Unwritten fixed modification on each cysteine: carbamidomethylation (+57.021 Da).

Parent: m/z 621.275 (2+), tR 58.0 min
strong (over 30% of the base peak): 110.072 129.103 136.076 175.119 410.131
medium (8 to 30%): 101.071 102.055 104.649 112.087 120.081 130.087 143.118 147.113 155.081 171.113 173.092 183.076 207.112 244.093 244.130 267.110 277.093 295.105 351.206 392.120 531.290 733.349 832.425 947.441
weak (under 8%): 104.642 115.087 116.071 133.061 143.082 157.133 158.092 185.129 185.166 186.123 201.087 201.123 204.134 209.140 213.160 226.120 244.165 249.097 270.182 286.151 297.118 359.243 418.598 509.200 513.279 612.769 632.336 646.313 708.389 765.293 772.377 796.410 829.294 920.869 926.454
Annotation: immonium Q at 101.071 | immonium E at 102.055 | immonium H at 110.072 | immonium R-NH3 at 112.087 | y1-NH3 at 158.092 | y1 at 175.119 | a2 at 267.110 | b2-H2O at 277.093 | y2-NH3 at 286.151 | b2 at 295.105 | b3-H2O at 392.120 | b3 at 410.131 | b4 at 509.200 | y4-H2O at 513.279 | y4 at 531.290 | y5 at 646.313 | y6 at 733.349 | y7 at 832.425 | y8 at 947.441
Interpretation: [Formyl]-EHDVSDEVQR
Certainty: fair, 80%
Runners-up: another sequence or form (speculative, 20%)
Precursor neutral mass: 1240.535 Da

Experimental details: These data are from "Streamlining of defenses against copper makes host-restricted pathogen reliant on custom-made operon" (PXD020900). Sample origin: Bordetella bronchiseptica. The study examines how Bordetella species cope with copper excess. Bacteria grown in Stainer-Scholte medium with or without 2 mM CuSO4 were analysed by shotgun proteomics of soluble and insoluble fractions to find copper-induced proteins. Sample details: material: cells; medium: Stainer-Scholte medium. Protein digestion was performed with trypsin. The experiment used Q Exactive as its mass spectrometer.